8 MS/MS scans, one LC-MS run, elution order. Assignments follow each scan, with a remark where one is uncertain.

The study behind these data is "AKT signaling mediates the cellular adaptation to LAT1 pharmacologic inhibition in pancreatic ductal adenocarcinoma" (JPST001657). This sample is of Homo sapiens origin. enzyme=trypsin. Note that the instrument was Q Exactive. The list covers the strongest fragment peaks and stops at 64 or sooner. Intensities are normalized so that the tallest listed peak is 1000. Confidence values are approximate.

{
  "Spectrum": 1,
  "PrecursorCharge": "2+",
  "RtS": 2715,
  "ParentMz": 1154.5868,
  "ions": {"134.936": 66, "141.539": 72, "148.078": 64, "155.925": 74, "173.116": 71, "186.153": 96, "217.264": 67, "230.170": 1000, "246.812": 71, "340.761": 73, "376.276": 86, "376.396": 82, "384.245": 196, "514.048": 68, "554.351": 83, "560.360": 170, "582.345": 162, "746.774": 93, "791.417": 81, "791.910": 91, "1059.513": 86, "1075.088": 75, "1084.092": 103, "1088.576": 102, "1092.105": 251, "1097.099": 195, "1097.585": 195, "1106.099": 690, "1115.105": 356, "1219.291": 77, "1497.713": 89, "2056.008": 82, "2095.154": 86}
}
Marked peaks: 230.170 = cleaved tag, 376.276 = y1, 384.245 = b2, 554.351 = a4, 560.360 = y3, 582.345 = b4, 791.417 = b15++
Sequence: [TMT6plex]-PGPTPSGTNVGSSGRS[Phospho]PSK[TMT6plex]
Chance of being right: 75%

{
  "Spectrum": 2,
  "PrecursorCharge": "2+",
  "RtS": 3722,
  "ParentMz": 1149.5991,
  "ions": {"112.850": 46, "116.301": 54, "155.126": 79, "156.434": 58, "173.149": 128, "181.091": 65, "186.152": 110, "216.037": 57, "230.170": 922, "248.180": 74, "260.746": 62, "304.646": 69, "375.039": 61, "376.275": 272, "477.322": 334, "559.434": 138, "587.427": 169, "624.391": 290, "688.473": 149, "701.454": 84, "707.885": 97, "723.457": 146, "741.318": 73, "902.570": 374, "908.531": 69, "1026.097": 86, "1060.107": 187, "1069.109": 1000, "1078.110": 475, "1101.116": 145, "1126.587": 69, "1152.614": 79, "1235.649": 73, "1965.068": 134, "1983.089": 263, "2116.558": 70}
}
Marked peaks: 230.170 = cleaved tag, 376.275 = y1, 477.322 = y2, 559.434 = a1, 587.427 = b1, 624.391 = y3, 688.473 = b2, 723.457 = y4, 902.570 = b4
Sequence: [TMT6plex]-K[TMT6plex]TVDM[Oxidation]ES[Phospho]TEVFTK[TMT6plex]
Chance of being right: 60%
Alternatives: [TMT6plex]-K[TMT6plex]TVDM[Oxidation]EST[Phospho]EVFTK[TMT6plex] (confidence 35%)

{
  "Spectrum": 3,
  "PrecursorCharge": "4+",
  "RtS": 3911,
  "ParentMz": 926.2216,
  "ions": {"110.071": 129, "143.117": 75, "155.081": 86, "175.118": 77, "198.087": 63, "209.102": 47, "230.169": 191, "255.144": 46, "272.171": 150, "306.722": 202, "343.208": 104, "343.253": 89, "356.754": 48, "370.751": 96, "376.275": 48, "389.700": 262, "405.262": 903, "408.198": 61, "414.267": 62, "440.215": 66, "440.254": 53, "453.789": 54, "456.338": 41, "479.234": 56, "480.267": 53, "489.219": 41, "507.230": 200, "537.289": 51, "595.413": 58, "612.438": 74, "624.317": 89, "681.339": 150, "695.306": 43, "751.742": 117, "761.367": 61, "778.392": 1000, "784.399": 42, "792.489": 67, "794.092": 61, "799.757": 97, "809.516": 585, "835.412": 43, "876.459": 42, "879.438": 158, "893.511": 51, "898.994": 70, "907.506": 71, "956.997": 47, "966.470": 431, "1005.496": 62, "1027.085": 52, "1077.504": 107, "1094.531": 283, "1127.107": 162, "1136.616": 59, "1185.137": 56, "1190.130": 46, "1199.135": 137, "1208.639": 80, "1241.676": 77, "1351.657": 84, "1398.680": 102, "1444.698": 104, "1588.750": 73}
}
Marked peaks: 110.071 = H immonium, 155.081 = int PG, 175.118 = y1, 209.102 = int HA, 230.169 = cleaved tag, 255.144 = y2-NH3, 272.171 = y2, 306.722 = b3++, 343.208 = y3, 343.253 = b1, 370.751 = b4++, 389.700 = y8++, 405.262 = b5-H3PO4++, 440.215 = int PGLGD, 453.789 = b6-H3PO4++, 456.338 = b2, 480.267 = y4, 507.230 = int PGSGHA, 537.289 = y5, 595.413 = b3-NH3, 612.438 = b3, 624.317 = y6, 681.339 = y7, 761.367 = y8-NH3, 778.392 = y8, 784.399 = b19+++, 809.516 = b5-H3PO4, 879.438 = y9, 966.470 = y10, 1077.504 = y11-NH3, 1094.531 = y11, 1127.107 = b19-H3PO4++, 1199.135 = b21-H3PO4++, 1351.657 = y14
Sequence: [TMT6plex]-LLRQS[Phospho]PPLPGREEEPGLGDSGIQSTPGSGHAPR
Chance of being right: 99%
Share of listed intensity explained: 76%

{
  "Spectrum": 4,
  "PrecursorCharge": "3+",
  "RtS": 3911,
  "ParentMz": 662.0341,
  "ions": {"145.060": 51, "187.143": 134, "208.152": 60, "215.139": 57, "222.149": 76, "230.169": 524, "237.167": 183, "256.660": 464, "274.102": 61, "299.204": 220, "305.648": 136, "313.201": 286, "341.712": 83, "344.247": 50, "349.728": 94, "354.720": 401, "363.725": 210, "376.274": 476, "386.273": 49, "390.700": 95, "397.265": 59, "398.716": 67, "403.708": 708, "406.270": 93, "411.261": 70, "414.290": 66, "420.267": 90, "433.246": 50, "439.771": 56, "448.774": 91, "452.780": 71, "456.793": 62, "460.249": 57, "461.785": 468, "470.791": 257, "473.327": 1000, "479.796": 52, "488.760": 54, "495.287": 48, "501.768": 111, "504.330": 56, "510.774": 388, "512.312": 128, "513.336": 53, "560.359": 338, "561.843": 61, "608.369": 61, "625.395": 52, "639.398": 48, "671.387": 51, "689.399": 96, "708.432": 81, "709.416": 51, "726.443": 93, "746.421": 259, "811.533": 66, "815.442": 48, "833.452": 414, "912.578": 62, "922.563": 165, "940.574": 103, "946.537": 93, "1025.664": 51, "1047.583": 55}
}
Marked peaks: 145.060 = int SG, 187.143 = int LT-CO, 215.139 = int LT, 222.149 = b2++, 230.169 = cleaved tag, 237.167 = y2++, 256.660 = b3-H3PO4++, 274.102 = int SGE, 305.648 = b3++, 313.201 = b4-H3PO4++, 363.725 = b5-H3PO4++, 376.274 = y1, 386.273 = b1, 403.708 = b5-H2O++, 420.267 = b6-H3PO4++, 460.249 = b6-H2O++, 470.791 = b7-H3PO4++, 473.327 = y2, 510.774 = b7-H2O++, 512.312 = b3-H3PO4, 560.359 = y3, 625.395 = b4-H3PO4, 671.387 = y4-H2O, 689.399 = y4, 726.443 = b5-H3PO4, 746.421 = y5, 815.442 = y6-H2O, 833.452 = y6, 940.574 = b7-H3PO4, 946.537 = y7, 1047.583 = y8
Sequence: [TMT6plex]-RGS[Phospho]LTLTISGESPK[TMT6plex]
Chance of being right: 99%
Share of listed intensity explained: 69%

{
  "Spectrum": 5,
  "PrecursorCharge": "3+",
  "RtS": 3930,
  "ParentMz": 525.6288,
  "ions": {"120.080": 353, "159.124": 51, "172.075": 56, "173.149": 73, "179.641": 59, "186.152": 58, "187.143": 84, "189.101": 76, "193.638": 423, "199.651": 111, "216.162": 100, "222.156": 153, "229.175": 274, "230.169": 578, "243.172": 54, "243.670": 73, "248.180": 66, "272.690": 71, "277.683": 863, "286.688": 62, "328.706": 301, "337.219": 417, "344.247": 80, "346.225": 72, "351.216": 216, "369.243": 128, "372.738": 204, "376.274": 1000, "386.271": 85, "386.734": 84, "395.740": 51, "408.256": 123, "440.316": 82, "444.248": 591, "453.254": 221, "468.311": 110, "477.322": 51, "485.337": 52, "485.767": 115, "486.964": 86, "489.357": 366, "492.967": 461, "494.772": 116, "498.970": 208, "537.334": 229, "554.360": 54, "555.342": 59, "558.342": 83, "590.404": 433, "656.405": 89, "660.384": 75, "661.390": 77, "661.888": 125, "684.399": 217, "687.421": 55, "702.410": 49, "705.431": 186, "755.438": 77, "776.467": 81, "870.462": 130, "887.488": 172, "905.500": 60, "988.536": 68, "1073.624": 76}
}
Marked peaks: 120.080 = F immonium, 193.638 = b1++, 230.169 = cleaved tag, 243.172 = b2++, 277.683 = b3-H3PO4++, 351.216 = b4-H3PO4++, 376.274 = y1, 386.271 = b1, 386.734 = b5-H3PO4++, 444.248 = b6-H3PO4++, 468.311 = b2-NH3, 485.337 = b2, 489.357 = y2, 492.967 = prec-H3PO4+++, 494.772 = b7-H3PO4++, 554.360 = b3-H3PO4, 590.404 = y3, 687.421 = y4-H2O, 705.431 = y4, 776.467 = y5, 887.488 = b6-H3PO4, 988.536 = b7-H3PO4
Sequence: [TMT6plex]-RVS[Phospho]FADTIK[TMT6plex]
Chance of being right: 99%
Share of listed intensity explained: 57%

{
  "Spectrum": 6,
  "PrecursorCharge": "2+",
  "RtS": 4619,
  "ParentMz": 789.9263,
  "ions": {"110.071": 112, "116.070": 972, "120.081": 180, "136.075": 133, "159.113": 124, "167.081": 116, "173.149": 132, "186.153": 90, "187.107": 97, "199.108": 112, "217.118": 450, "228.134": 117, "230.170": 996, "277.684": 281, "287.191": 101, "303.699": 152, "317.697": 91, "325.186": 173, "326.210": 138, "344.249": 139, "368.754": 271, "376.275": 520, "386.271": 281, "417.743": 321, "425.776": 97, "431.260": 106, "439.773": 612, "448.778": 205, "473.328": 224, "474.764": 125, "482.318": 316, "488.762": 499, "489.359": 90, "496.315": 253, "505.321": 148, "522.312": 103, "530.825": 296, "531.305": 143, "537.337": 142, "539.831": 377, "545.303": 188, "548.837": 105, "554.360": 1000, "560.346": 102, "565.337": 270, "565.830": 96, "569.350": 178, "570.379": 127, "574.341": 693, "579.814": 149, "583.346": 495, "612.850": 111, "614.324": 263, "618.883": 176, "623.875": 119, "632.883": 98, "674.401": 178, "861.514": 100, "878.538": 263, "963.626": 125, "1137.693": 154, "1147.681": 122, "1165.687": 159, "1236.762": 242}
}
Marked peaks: 116.070 = y1, 199.108 = y2-H2O, 217.118 = y2, 230.170 = cleaved tag, 325.186 = int PLN, 386.271 = b1, 439.773 = b6-H3PO4++, 488.762 = b6++, 496.315 = b7-H3PO4++, 539.831 = b8-H3PO4++, 545.303 = b7++, 554.360 = b3-H3PO4, 579.814 = b8-H2O++, 583.346 = b9-H3PO4++, 632.883 = b10-H3PO4++, 878.538 = b6-H3PO4, 1165.687 = b9-H3PO4
Sequence: [TMT6plex]-RVS[Phospho]PLNLSSVTP
Chance of being right: 99%
Share of listed intensity explained: 46%

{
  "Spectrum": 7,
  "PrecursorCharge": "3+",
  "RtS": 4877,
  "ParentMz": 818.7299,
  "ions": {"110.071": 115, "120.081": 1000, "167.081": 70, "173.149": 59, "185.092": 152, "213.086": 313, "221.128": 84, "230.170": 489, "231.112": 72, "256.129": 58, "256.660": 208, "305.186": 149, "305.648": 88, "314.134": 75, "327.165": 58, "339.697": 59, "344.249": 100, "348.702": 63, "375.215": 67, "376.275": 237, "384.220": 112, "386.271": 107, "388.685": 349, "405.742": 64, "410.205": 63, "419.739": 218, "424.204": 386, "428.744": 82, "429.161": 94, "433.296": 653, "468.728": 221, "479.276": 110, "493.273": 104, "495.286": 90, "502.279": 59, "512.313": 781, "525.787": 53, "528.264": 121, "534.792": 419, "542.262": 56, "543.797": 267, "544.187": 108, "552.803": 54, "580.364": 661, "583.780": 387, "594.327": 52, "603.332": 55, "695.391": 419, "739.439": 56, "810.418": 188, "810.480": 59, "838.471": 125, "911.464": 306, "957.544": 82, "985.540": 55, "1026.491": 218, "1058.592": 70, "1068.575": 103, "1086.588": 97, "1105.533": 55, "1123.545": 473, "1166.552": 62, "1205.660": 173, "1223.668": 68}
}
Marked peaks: 120.081 = F immonium, 167.081 = int PS-H2O, 185.092 = int PS, 213.086 = int PD, 230.170 = cleaved tag, 256.129 = int PSA, 256.660 = b3-H3PO4++, 305.186 = b4-H3PO4++, 305.648 = b3++, 314.134 = int PDT, 327.165 = int PSAA, 348.702 = b5-H3PO4++, 376.275 = y1, 384.220 = b6-H3PO4++, 386.271 = b1, 388.685 = b5-H2O++, 419.739 = b7-H3PO4++, 424.204 = b6-H2O++, 429.161 = int PDTD, 433.296 = y2, 468.728 = b7++, 493.273 = b8-H3PO4++, 512.313 = b3-H3PO4, 542.262 = b8++, 543.797 = b9-H3PO4++, 544.187 = int PDTDD, 580.364 = y3, 583.780 = b9-H2O++, 695.391 = y4, 810.418 = y5, 838.471 = b7-H3PO4, 911.464 = y6, 985.540 = b8-H3PO4, 1026.491 = y7, 1086.588 = b9-H3PO4, 1105.533 = y8-H2O, 1123.545 = y8, 1166.552 = b9-H2O
Sequence: [TMT6plex]-RGS[Phospho]PSAAFTFPDTDDFGK[TMT6plex]
Chance of being right: 99%
Share of listed intensity explained: 80%

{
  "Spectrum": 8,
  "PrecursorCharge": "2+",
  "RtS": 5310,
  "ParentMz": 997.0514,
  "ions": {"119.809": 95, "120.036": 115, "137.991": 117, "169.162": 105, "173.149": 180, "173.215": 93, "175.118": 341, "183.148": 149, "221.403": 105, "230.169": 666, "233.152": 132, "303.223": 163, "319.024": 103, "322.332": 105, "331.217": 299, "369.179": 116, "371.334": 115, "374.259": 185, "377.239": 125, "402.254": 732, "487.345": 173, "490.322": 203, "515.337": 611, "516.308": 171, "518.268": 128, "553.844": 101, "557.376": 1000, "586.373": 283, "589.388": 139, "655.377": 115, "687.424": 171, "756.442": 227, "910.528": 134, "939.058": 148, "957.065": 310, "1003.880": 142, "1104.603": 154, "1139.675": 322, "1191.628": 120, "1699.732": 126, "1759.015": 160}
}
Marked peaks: 175.118 = y1, 230.169 = cleaved tag, 303.223 = a1, 331.217 = b1, 374.259 = a2, 402.254 = b2, 487.345 = a3, 515.337 = b3, 557.376 = y5, 586.373 = b4, 655.377 = y6-NH3, 687.424 = b5, 756.442 = b6-H3PO4, 1139.675 = y11
Sequence: [TMT6plex]-TALATS[Phospho]PITVGDLGIVR
Chance of being right: 99%
Share of listed intensity explained: 59%